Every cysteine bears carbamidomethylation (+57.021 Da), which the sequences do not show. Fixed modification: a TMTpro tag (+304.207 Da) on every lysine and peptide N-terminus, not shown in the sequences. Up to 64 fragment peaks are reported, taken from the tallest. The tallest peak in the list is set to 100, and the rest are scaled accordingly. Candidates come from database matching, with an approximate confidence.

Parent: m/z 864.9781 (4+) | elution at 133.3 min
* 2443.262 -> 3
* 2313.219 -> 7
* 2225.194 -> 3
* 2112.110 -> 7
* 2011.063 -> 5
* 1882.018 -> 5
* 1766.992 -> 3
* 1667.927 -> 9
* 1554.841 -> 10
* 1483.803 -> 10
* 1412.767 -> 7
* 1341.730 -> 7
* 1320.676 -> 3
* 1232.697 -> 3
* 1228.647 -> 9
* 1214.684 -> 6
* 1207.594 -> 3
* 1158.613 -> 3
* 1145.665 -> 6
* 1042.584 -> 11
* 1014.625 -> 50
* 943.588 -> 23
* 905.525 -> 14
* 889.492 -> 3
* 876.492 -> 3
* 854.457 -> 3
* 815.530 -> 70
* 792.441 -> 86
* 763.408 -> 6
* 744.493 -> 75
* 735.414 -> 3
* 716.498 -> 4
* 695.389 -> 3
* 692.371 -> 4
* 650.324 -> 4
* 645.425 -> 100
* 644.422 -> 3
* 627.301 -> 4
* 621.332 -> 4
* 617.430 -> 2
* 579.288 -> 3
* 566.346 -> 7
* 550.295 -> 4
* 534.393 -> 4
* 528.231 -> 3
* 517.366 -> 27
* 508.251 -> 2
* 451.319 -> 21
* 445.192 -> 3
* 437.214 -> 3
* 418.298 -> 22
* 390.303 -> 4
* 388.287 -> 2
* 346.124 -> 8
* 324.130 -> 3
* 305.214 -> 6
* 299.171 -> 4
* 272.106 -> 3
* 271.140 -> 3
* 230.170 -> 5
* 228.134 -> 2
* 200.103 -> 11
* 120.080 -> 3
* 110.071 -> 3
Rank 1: IVQVAQAMSLTEDVLAAALADHLPEDK 99%
Modifications: only the fixed ones
Calculated mass: 3455.8831 Da
Mass error: +0.1 ppm
Intensity explained: 89%
Bonds covered: 25 of 26
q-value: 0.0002
Protein's organism: Mus musculus
Measured neutral mass: 3455.883 Da
Residues the ladder does not order: A20-D21
What each peak is: 645.43 = b3, 792.44 = y4, 744.49 = b4, 815.53 = b5, 1014.63 = b7, 517.37 = b2, 943.59 = b6, 418.30 = b1, 451.32 = y1, 905.53 = y5, 200.10 = internal AQ, 1042.58 = y6, 1554.84 = y12, 1483.80 = y11, 1228.65 = y8, 1667.93 = y13, 346.12 = internal TED, 566.35 = y2, 1412.77 = y10, 1341.73 = y9, 2112.11 = y17, 1145.67 = b8, 1214.68 = b9-H2O, 305.21 = cleaved tag, 2011.06 = y16, 1882.02 = y15, 390.30 = a1, 716.50 = a4, 299.17 = internal QVA, 324.13 = internal ADH, 1232.70 = b9, 437.21 = internal LADH, 2443.26 = y20, 1766.99 = y14, 2225.19 = y18, 271.14 = internal AQA, 110.07 = immonium H, 445.19 = internal TEDV, 695.39 = y3, 617.43 = a3, 228.13 = internal VQ

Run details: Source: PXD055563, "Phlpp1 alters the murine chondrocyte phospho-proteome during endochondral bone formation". Source species: Mus musculus. Sample conditions: material: chondrocytes; extract: total protein (unenriched); fraction: 01. The peptides come from proteins digested with trypsin. Instrument used: Orbitrap Fusion Lumos.